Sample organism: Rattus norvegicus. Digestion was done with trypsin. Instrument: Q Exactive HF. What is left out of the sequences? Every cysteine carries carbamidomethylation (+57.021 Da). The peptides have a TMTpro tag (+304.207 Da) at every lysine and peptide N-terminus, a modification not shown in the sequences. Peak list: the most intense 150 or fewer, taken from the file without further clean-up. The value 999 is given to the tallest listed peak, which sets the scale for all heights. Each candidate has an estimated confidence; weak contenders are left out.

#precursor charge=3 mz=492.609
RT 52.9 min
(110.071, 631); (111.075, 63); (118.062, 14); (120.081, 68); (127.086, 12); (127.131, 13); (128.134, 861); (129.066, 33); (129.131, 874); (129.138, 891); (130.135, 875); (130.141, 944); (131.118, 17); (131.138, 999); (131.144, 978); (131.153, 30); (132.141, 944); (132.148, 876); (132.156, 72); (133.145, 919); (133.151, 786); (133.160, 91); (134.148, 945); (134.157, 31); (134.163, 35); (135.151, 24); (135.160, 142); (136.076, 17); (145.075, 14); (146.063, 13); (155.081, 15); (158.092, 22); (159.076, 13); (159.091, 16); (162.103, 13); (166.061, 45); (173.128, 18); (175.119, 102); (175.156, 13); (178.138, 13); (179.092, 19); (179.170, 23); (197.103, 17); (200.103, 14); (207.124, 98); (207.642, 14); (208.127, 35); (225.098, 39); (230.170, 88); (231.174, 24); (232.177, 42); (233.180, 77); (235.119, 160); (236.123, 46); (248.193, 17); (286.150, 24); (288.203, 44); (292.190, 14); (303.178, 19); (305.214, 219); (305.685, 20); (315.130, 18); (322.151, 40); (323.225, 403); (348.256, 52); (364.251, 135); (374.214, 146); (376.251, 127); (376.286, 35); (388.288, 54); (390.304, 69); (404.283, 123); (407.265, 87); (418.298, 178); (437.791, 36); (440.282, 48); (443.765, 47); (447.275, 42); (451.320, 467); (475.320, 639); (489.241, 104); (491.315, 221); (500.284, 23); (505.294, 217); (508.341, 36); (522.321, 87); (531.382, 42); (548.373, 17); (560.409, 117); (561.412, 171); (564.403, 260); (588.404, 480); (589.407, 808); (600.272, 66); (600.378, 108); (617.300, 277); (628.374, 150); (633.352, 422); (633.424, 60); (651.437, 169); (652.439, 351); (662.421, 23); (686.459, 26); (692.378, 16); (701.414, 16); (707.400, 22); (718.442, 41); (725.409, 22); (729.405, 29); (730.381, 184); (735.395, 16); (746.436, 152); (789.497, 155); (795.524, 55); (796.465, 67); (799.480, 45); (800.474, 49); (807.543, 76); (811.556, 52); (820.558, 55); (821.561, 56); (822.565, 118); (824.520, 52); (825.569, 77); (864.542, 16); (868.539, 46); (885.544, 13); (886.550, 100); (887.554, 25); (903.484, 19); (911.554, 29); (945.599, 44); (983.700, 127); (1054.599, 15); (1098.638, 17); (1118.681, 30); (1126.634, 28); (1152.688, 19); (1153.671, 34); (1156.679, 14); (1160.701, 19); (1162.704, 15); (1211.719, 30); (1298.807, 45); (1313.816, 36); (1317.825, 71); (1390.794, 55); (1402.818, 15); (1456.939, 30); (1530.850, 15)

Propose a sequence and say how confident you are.
1) AEQLLQDAQR (0.99)

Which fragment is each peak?
127.131 is reporter ion, 128.134 is reporter ion, 129.131 is reporter ion, 129.138 is reporter ion, 130.135 is reporter ion, 130.141 is reporter ion, 131.138 is reporter ion, 131.144 is reporter ion, 132.141 is reporter ion, 132.148 is reporter ion, 133.145 is reporter ion, 133.151 is reporter ion, 134.148 is reporter ion, 134.157 is reporter ion, 135.151 is reporter ion, 135.160 is reporter ion, 158.092 is y1-NH3, 175.119 is y1, 286.150 is y2-NH3, 303.178 is y2, 305.214 is cleaved tag, 348.256 is a1, 374.214 is y3, 376.251 is b1, 489.241 is y4, 505.294 is b2, 600.272 is y5-NH3, 617.300 is y5, 633.352 is b3, 718.442 is a4, 729.405 is b4-NH3, 730.381 is y6, 746.436 is b4

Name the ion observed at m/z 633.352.
You are looking at b3 at m/z 633.352, which corresponds to the first 3 residues (AEQ), charge 1+.